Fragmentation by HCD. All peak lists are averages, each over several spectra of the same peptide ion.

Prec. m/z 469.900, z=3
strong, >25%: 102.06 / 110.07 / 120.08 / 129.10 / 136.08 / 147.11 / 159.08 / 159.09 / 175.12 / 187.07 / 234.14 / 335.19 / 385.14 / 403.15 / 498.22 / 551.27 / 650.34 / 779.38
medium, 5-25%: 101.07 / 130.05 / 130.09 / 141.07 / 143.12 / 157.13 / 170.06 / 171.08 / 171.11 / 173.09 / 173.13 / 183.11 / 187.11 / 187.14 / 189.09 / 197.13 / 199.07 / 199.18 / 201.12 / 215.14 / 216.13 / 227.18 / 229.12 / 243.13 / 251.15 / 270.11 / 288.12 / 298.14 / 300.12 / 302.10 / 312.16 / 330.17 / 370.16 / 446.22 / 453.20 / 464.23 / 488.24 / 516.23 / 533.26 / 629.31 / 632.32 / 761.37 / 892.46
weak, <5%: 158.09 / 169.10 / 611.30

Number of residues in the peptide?
The peptide has 13 residues.

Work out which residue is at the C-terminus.
K (lysine).

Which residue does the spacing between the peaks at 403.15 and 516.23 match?
That is a gap of 113.08, so it matches leucine or isoleucine (L/I) (residue mass 113.08).

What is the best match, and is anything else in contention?
DADTLLEVSETSK
Chance of being right: 99%
Other contenders: none found

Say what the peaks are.
- 147.11: y1
- 234.14: y2
- 335.19: y3
- 464.23: y4
- 551.27: y5
- 650.34: y6
- 779.38: y7
- 892.46: y8
- 187.07: b2
- 302.10: b3
- 403.15: b4
- 516.23: b5
- 629.31: b6
- 129.10: y1-H2O
- 130.09: y1-NH3
- 216.13: y2-H2O
- 446.22: y4-H2O
- 533.26: y5-H2O
- 632.32: y6-H2O
- 761.37: y7-H2O
- 385.14: b4-H2O
- 498.22: b5-H2O
- 159.08: a2
- 488.24: a5
- 169.10: internal VS-H2O
- 171.08: internal TS-H2O
- 187.11: internal VS
- 187.14: internal TL-CO
- 189.09: internal TS
- 197.13: internal TL-H2O
- 199.18: internal LL-CO
- 201.12: internal EV-CO
- 215.14: internal TL
- 227.18: internal LL
- 229.12: internal EV
- 243.13: internal LE
- 270.11: internal ADT-H2O
- 288.12: internal ADT
- 312.16: internal DTL-H2O
- 330.17: internal DTL
- 102.06: E immonium

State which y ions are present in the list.
y1, y2, y3, y4, y5, y6, y7 and y8.

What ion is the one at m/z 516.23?
The peak at m/z 516.23 is the ion b5, which here means the first 5 residues (DADTL), charge 1+.